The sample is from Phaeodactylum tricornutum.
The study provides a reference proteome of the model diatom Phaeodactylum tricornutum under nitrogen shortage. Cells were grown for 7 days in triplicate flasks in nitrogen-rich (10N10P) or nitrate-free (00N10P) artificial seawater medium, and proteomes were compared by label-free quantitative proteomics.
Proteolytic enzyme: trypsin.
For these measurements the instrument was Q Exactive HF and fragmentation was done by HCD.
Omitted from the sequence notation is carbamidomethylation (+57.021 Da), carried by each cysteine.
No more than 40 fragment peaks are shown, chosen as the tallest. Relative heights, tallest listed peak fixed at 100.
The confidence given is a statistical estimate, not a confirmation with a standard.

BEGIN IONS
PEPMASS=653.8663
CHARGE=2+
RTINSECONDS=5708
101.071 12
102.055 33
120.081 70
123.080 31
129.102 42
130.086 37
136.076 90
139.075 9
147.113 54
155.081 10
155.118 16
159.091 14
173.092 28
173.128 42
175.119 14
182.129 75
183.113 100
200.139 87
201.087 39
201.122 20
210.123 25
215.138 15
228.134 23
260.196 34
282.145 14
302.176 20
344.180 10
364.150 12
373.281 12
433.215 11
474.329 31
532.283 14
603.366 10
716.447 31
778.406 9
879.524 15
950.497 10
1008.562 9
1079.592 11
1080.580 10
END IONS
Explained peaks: 147.113 [y1] | 260.196 [y2] | 373.281 [y3] | 474.329 [y4] | 603.366 [y5] | 716.447 [y6] | 879.524 [y7] | 1008.562 [y8] | 1079.592 [y9] | 228.134 [b2] | 129.102 [y1-H2O] | 130.086 [y1-NH3] | 210.123 [b2-H2O] | 282.145 [b3-NH3] | 101.071 [a1] | 200.139 [a2] | 173.092 [int. AE-CO] | 201.087 [int. AE] | 215.138 [int. TL] | 344.180 [int. LET] | 364.150 [int. AEY] | 102.055 [imm E] | 136.076 [imm Y]
Proposed peptides: {"QVAEYLETLLK": 0.99}
Molecular formula: C60H99N13O19
Calculated mass: 1305.7180 Da
Observed mass: 1305.718 Da
Residues the ladder does not order: Q1-V2